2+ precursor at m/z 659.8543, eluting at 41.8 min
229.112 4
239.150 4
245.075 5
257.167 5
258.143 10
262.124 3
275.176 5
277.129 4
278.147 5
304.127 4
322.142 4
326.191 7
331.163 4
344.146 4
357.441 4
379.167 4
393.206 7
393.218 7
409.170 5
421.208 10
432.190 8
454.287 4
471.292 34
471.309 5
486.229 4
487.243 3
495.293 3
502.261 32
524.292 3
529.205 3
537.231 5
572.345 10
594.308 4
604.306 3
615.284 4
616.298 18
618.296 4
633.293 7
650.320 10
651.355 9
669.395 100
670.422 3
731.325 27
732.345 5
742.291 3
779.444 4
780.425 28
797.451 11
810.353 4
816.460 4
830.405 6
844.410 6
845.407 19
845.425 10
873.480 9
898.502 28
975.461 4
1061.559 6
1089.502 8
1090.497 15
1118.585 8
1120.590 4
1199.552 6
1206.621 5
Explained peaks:
275.176 → y2 +QK
471.292 → y4 +PV
572.345 → y5 +T
669.395 → y6 +P
797.451 → y7 +Q
898.502 → y8 +T
1061.559 → y9 +Y
1118.585 → y10 +G
258.143 → b3 +LSG
421.208 → b4 +Y
650.320 → b6 +TQ
326.191 → y6-H2O^2
779.444 → y7-H2O
780.425 → y7-NH3
594.308 → y11-H2O^2
633.293 → b6-NH3
830.405 → b8-H2O
322.142 → int GYT
409.170 → int SGYT
Leading candidate: LSGYTQPTPVQK (99%)
Molecular formula: C59H95N15O19; Calculated monoisotopic mass: 1317.6929 Da; Precursor error: +0.9 ppm; Matched intensity: 49%; Cleavages seen: 8 of 11; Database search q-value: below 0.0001; Residues the ladder does not order: L1-S2, P9-V10, Q11-K12

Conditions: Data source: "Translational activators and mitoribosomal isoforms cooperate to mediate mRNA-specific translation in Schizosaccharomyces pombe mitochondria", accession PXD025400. The biological source of the sample is Schizosaccharomyces pombe 927. Sample details: material: mitochondria; extract: anti-cMyc immunoprecipitate. The digesting enzyme was trypsin. Instrument | timsTOF Pro.